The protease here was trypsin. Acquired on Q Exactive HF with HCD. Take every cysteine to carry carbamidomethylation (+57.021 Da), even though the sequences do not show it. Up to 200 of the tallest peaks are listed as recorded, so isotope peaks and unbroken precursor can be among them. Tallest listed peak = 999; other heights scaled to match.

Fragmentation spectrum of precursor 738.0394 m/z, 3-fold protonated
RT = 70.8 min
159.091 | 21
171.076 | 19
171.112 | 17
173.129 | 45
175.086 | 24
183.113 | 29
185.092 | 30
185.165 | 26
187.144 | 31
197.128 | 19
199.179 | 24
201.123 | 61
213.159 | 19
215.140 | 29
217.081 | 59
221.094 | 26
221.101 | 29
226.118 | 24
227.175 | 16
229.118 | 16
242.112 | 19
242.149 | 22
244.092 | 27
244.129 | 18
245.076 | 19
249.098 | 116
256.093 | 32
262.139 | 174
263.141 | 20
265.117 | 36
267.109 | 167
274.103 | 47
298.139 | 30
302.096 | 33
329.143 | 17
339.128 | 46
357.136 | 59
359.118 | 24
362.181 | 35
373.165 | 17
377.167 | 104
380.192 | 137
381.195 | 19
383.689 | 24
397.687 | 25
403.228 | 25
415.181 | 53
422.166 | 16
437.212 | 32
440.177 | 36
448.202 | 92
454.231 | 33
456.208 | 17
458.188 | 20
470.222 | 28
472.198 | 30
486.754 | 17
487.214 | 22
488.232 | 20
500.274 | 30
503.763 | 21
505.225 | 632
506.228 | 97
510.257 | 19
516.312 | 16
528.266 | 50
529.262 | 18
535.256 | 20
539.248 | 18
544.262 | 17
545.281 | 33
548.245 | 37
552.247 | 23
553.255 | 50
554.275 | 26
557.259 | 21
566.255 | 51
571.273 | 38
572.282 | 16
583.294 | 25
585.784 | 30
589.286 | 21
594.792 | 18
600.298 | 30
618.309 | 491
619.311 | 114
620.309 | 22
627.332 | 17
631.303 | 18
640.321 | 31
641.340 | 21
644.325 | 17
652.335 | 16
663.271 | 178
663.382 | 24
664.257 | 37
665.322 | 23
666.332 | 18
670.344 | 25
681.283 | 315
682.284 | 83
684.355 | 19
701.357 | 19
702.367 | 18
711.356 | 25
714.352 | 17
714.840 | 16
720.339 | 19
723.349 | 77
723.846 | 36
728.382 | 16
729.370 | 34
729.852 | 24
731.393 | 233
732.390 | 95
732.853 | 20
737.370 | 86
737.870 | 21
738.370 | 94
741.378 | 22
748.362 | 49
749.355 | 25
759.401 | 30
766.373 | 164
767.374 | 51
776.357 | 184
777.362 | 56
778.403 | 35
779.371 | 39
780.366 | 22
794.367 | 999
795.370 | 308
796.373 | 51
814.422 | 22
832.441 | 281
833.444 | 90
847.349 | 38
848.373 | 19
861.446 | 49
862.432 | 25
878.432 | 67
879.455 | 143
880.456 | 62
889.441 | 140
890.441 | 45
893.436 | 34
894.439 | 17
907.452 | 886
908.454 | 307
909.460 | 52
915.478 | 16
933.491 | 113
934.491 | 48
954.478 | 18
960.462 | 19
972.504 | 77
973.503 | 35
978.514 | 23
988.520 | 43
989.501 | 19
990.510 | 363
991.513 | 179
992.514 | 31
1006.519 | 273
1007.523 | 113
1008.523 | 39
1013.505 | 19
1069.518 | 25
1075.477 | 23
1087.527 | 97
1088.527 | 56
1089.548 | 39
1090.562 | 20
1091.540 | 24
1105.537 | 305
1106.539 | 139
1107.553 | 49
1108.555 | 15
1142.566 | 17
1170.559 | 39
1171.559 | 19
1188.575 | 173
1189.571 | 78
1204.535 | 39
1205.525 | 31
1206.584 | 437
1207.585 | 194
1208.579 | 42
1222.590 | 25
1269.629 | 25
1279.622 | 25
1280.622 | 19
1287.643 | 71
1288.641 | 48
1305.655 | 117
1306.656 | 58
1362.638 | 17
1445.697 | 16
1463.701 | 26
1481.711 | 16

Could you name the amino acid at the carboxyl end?
The residue is lysine (K).

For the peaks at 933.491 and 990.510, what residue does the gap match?
The match is glycine (G): gap 57.019, residue mass 57.021.

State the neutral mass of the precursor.
Neutral mass: 2211.096 Da; formula: (m/z − 1.00728) × 3.

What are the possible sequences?
EHIGEDLIVTDGTTLLGADDK
Estimated probability: 99%
Runners-up: none close

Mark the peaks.
int(IG)	171.112
int(VT-CO)	173.129
int(VT-H2O)	183.113
int(IV-CO)	185.165
int(TL-CO)	187.144
int(TL-H2O)	197.128
int(LI-CO)	199.179
int(VT)	201.123
int(IV)	213.159
int(TL)	215.140
int(TD)	217.081
int(LI)	227.175
int(DL)	229.118
int(LGA)	242.149
int(GAD)	244.092
y2-H2O	244.129
int(ED)	245.076
b2-H2O	249.098
int(TDG-H2O)	256.093
y2	262.139
y2 M+1	263.141
b2	267.109
int(TDG)	274.103
int(GED)	302.096
int(GADD)	359.118
b3-H2O	362.181
y3	377.167
b3	380.192
b3 M+1	381.195
b7(2+)	397.687
int(IGED)	415.181
b4	437.212
y4	448.202
b8(2+)	454.231
y10-H2O(2+)	486.754
y5-H2O	487.214
b9(2+)	503.763
y5	505.225
y5 M+1	506.228
y11-H2O(2+)	544.262
b10-H2O(2+)	545.281
b5-H2O	548.245
b5	566.255
y12-H2O(2+)	594.792
y6-H2O	600.298
y6	618.309
y6 M+1	619.311
y6 M+2	620.309
b12-H2O(2+)	631.303
y13-H2O(2+)	644.325
b6-H2O	663.271
b6	681.283
b6 M+1	682.284
y14-NH3(2+)	701.357
y7	731.393
y7 M+1	732.390
a7	766.373
a7 M+1	767.374
b7-H2O	776.357
b7-H2O M+1	777.362
b7	794.367
b7 M+1	795.370
b7 M+2	796.373
y8-H2O	814.422
y8	832.441
y8 M+1	833.444
a8	879.455
a8 M+1	880.456
b8-H2O	889.441
b8-H2O M+1	890.441
b8	907.452
b8 M+1	908.454
b8 M+2	909.460
y9-H2O	915.478
y9	933.491
y9 M+1	934.491
y10-H2O	972.504
y10-H2O M+1	973.503
y10	990.510
y10 M+1	991.513
y10 M+2	992.514
b9	1006.519
b9 M+1	1007.523
b9 M+2	1008.523
y11-H2O	1087.527
y11-H2O M+1	1088.527
b10-H2O	1089.548
y11	1105.537
y11 M+1	1106.539
y12-H2O	1188.575
y12-H2O M+1	1189.571
y12	1206.584
y12 M+1	1207.585
y12 M+2	1208.579
b11	1222.590
b12	1279.622
b12 M+1	1280.622
y13-H2O	1287.643
y13-H2O M+1	1288.641
y13	1305.655
y13 M+1	1306.656
b14-H2O	1463.701
b14	1481.711

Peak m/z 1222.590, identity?
What appears at m/z 1222.590 is b11, namely the first 11 residues (EHIGEDLIVTD), charge 1+.

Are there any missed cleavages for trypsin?
No missed cleavages.

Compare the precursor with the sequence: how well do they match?
Calculated m/z 738.0375 implies an error of +2.6 ppm.